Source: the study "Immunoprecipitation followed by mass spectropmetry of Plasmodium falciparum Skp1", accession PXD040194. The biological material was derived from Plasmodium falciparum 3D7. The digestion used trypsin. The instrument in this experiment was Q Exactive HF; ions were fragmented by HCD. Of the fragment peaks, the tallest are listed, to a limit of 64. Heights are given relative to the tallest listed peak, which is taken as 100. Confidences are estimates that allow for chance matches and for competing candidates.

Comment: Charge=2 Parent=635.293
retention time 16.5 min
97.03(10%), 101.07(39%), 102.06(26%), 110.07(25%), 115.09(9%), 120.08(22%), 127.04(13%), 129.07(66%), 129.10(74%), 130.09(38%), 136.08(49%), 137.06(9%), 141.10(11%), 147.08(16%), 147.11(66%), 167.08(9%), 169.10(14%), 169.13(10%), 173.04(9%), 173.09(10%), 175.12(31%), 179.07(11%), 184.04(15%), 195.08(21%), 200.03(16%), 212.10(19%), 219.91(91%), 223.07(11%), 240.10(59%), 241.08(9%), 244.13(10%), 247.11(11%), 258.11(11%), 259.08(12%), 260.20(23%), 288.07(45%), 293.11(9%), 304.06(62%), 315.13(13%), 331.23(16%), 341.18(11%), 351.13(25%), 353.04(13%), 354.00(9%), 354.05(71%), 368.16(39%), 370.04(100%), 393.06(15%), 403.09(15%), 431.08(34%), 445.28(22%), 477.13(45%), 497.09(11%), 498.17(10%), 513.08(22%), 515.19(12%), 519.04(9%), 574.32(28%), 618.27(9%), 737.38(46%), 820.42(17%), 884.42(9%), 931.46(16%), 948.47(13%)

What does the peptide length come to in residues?
10 amino acid residues.

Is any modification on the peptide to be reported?
Yes, specifically oxidation on M4.

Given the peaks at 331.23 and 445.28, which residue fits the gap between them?
Delta = 114.05; match: asparagine (N) (residue mass 114.04).

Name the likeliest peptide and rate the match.
EQQM[+15.9949]YENALK
Confidence in the match: 0.99
Other contenders: none close

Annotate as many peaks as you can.
* 101.07 = immonium Q
* 102.06 = a1
* 129.10 = y1-H2O
* 130.09 = y1-NH3
* 136.08 = immonium Y
* 147.11 = y1
* 240.10 = b2-H2O
* 241.08 = b2-NH3
* 258.11 = b2
* 260.20 = y2
* 315.13 = internal-ENA
* 331.23 = y3
* 368.16 = b3-H2O
* 445.28 = y4
* 515.19 = b4-H2O
* 574.32 = y5
* 737.38 = y6
* 820.42 = y7-CH4SO
* 884.42 = y7
* 948.47 = y8-CH4SO

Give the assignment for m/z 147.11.
It is y1 at m/z 147.11: the last residue (K), charge 1+.

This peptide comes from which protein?
DNA damage-inducible protein 1, putative (PF3D7_1409300, Q8IM03), residues 196 to 205.

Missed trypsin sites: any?
No, none.